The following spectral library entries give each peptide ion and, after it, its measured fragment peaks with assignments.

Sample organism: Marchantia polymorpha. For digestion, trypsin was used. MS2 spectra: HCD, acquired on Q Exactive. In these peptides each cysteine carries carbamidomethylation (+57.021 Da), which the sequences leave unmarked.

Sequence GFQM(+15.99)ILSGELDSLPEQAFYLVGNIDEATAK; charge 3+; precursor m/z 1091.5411
101.07 11 immonium Q
102.05 4
120.08 14 immonium F
129.10 6 y1-H2O+
136.08 14 immonium Y
147.11 10 y1+
199.11 6 internal-PE-CO
218.15 9 y2+
227.10 17 internal-PE
244.13 12 internal-ATA
249.16 6 internal-YL-CO
277.16 6 internal-YL
283.15 5 internal-FY-CO
311.14 8 internal-FY
319.20 18 y3+
333.16 13 b3+
355.16 50 internal-PEQ
382.18 4 internal-AFY
390.24 13 y4+
424.22 4 internal-FYL
426.20 32 internal-PEQA
480.19 16 b4+
519.28 12 y5+
529.28 11 b5-CH4SO+
545.27 8
548.25 4
565.28 6 a5+
573.27 14 internal-PEQAF
593.28 23 b5+
634.30 17 y6+
642.36 10 b6-CH4SO+
662.30 4
684.31 5
702.32 5
706.36 19 b6+
708.35 7
736.33 13 internal-PEQAFY
747.39 10 y7+
758.35 4
775.38 5 b7-H2O+
793.39 11 b7+
815.40 4
832.40 4 b8-H2O+
849.41 10
861.43 19 y8+
900.44 4 y9-H2O+
901.42 4 y9-NH3+
916.94 9
917.44 14
918.45 100 y9+
933.46 8
948.49 8
979.45 7 b9+
1017.52 51 y10+
1127.51 4
1130.61 27 y11+
1293.67 18 y12+
1295.64 4
1389.68 7 b13-H2O+
1390.65 5 b13-NH3+
1407.69 9 b13+
1409.66 4
1440.76 7
1441.73 7
Probability correct: 0.99

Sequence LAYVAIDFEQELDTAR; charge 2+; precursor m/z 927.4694
120.08 8 immonium F
129.10 5
133.06 5
136.08 100 immonium Y
143.12 3 internal-VA-CO
157.13 12 a2+
169.13 4
171.11 6 internal-VA
173.09 3 internal-TA
175.12 11 y1+
185.13 27 b2+
197.13 3
201.12 3 internal-ID-CO
207.11 3 internal-AY-CO
228.14 4
229.12 3 internal-ID
235.11 10 internal-AY
235.14 22 internal-YV-CO
239.18 3
246.16 4 y2+
256.17 8
263.14 14 internal-YV
284.20 8 internal-VAI
289.16 4
298.21 3
300.16 5 internal-AID
303.17 17
334.18 28 internal-AYV
347.20 23 y3+
348.19 60 b3+
355.23 10
369.25 6
374.21 3
375.20 4
391.23 4
399.22 4 internal-VAID
402.24 4
405.21 23 internal-AYVA
419.23 7
419.27 13
420.27 3
447.26 15 b4+
462.23 15 y4+
468.32 4
473.28 8
474.27 4
490.30 13 a5+
518.30 27 b5+
532.31 3
575.31 11 y5+
603.39 3 a6+
631.39 5 b6+
704.36 10 y6+
746.40 3 b7+
815.38 3
832.42 17 y7+
943.43 3
961.46 19 y8+
1108.53 26 y9+
1206.52 3
1223.56 54 y10+
1336.64 29 y11+
1407.68 32 y12+
1506.75 6 y13+
Probability correct: 0.99